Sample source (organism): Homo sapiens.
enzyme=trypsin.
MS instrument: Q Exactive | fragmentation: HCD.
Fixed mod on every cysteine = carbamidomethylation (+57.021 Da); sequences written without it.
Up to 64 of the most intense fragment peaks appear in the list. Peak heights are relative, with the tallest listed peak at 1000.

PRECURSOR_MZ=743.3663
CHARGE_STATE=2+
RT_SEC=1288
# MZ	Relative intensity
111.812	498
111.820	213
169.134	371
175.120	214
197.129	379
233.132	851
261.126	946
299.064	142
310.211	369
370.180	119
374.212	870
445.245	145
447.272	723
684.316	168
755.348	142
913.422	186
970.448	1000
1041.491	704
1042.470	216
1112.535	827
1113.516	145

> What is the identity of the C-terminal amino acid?
Arginine, symbol R.

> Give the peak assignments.
175.120 -> y1, 197.129 -> b2-CH4SO, 233.132 -> a2, 261.126 -> b2, 310.211 -> b3-CH4SO, 374.212 -> b3, 445.245 -> b4, 684.316 -> y6, 755.348 -> y7, 913.422 -> y9, 970.448 -> y10, 1041.491 -> y11, 1112.535 -> y12

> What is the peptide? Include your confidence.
{"M[+15.9949]LLAAGSAASGNNHR": "99%"}

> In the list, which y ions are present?
y1, y6, y7, y9, y10, y11 and y12.

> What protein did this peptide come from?
Transcription initiation factor TFIID subunit 1 (TAF1, P21675), residues 1153 to 1167.